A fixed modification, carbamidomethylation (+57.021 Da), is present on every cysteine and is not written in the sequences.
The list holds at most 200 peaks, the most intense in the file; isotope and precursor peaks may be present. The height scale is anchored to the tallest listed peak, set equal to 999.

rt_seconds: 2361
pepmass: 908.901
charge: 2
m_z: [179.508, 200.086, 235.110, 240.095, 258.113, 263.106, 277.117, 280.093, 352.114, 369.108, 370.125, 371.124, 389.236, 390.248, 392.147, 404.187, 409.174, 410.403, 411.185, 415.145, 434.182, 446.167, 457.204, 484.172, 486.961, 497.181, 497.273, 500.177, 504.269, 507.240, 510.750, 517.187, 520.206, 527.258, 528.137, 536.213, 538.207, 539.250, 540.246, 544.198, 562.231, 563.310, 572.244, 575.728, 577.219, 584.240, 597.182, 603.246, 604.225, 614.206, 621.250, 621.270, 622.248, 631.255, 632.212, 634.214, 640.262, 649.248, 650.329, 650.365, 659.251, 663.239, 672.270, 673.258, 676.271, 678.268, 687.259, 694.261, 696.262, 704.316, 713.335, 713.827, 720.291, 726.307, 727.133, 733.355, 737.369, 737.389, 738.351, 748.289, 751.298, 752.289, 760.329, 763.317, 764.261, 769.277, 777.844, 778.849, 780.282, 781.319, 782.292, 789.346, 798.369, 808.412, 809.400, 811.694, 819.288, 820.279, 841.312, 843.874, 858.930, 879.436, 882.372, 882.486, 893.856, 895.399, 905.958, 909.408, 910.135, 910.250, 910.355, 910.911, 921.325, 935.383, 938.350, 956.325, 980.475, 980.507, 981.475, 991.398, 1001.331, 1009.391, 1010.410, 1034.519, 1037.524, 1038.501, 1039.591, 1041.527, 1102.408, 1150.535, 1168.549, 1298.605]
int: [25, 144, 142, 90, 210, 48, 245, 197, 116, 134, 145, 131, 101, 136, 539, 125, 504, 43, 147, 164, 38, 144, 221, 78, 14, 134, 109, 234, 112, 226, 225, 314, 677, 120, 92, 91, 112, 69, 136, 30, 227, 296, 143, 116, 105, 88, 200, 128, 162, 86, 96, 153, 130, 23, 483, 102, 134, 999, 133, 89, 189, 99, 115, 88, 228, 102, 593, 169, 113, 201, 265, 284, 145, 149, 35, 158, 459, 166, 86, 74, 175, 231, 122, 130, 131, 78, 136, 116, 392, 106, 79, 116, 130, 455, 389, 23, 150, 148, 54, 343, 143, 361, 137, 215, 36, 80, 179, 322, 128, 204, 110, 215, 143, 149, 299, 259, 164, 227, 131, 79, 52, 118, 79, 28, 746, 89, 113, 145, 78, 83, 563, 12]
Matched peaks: y3 +LEK 389.236, y5 +SS 563.310, y6 +S 650.329, y7 +S 737.369, y8 +A 808.412, y9 +A 879.436, y10 +T 980.475, y11 +G 1037.524, y12 +M 1168.549, y14^2+ +QE 713.335, y15^2+ +E 777.844, b2 +DF 263.106, b3 +E 392.147, b4 +Q 520.206, b5 +E 649.248, b6 +M 780.282, b8 +GT 938.350, b9 +A 1009.391, y11-NH3^2+ 510.750, y12-H2O 1150.535, y14-H2O^2+ 704.316, b5-NH3 632.212, b7-H2O 819.288, b7-NH3 820.279, b8-NH3 921.325, b9-H2O 991.398, a2 235.110, a5 621.250, a6 752.289, a8 910.355, QEMG internal 446.167, y10 isotope 981.475
Best hit: DFEQEMGTAASSSSLEK [confident]
Modified residues: none; Cleavages seen: 12 of 16; Residues whose order the peaks leave open: D1-F2, L15-K17

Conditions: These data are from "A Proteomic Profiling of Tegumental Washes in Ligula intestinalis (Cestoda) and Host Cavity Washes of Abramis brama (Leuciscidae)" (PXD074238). The study characterises the host–parasite interface between Ligula intestinalis plerocercoids and their fish host, the common bream. Proteomes of tegumental washes from the parasite surface and of body cavity washes from infected and uninfected bream were compared, with each sample run in duplicate. Washes in PBS with protease inhibitors; SDS lysis, TCEP reduction, chloroacetamide alkylation, S-Trap trypsin digestion; nano-LC on Aurora C18 column, 70-min gradient; timsTOF Pro positive-mode DDA-PASEF. Sample details: extract: PBS wash with protease inhibitors. The enzyme used for digestion was trypsin. For these measurements the instrument was timsTOF Pro.